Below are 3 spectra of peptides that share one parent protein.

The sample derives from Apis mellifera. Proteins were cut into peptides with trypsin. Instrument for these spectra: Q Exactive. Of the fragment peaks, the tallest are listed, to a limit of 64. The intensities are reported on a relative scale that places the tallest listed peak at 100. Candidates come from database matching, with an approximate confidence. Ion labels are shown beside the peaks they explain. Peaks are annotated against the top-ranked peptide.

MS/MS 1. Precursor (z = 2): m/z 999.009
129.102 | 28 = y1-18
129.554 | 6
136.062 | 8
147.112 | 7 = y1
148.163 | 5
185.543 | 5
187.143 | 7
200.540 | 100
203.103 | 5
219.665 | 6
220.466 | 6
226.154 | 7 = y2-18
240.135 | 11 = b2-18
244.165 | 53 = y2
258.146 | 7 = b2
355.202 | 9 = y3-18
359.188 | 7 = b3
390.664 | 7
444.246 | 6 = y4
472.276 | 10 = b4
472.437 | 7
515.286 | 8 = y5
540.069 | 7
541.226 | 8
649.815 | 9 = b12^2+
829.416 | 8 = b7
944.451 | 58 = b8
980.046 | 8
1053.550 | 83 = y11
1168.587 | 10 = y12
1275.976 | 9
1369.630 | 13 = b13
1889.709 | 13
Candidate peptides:
1. KETIEDLDPADAALAAEPK, probability 0.99

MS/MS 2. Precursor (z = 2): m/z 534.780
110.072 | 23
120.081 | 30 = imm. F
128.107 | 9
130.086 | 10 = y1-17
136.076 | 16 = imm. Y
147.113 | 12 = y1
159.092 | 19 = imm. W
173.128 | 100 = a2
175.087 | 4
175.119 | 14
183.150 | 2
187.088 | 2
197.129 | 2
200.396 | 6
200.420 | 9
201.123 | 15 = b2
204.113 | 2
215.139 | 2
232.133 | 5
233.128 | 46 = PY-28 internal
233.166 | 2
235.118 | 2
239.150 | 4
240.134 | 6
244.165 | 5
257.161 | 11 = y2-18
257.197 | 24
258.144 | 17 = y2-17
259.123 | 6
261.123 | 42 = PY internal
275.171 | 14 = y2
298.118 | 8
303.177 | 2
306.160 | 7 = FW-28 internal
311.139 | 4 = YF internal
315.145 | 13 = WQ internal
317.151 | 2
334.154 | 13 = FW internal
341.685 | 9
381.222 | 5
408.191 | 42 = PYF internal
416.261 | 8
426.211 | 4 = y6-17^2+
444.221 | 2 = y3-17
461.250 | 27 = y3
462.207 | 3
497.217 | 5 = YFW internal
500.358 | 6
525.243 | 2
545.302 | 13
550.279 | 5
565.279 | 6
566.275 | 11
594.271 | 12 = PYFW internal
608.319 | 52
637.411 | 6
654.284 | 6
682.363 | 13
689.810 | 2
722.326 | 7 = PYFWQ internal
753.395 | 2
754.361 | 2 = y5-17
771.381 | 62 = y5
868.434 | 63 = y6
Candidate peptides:
1. SIPYFWQK, probability 0.99

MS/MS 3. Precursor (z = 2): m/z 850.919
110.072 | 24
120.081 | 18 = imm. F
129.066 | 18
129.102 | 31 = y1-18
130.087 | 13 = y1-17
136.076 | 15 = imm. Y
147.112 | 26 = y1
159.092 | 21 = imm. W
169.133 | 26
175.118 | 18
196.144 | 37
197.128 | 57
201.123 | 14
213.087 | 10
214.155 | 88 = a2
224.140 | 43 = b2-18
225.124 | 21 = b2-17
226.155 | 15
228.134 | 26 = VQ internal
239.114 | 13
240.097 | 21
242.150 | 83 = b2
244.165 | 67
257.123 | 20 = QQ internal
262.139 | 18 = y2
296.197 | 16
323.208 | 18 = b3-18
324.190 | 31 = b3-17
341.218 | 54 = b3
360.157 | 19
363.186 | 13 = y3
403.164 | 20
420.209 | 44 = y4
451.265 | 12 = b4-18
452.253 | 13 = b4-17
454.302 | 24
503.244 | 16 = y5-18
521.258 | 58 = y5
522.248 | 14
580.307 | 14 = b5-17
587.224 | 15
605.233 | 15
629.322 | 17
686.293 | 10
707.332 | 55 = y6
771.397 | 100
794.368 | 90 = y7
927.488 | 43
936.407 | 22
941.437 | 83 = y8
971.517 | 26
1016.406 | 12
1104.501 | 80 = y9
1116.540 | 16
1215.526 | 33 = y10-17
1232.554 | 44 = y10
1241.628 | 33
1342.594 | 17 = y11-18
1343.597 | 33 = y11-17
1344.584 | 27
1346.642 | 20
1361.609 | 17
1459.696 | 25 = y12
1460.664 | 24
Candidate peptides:
1. QLVQQYFSWTGTDK, probability 0.99

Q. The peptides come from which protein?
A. Elongation factor 1-gamma (551211, A0A7M7IHB7).

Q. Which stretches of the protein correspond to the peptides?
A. KETIEDLDPADAALAAEPK (247-265), SIPYFWQK (295-302), QLVQQYFSWTGTDK (400-413).

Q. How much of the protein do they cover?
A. 41 of 425 residues; coverage 10%.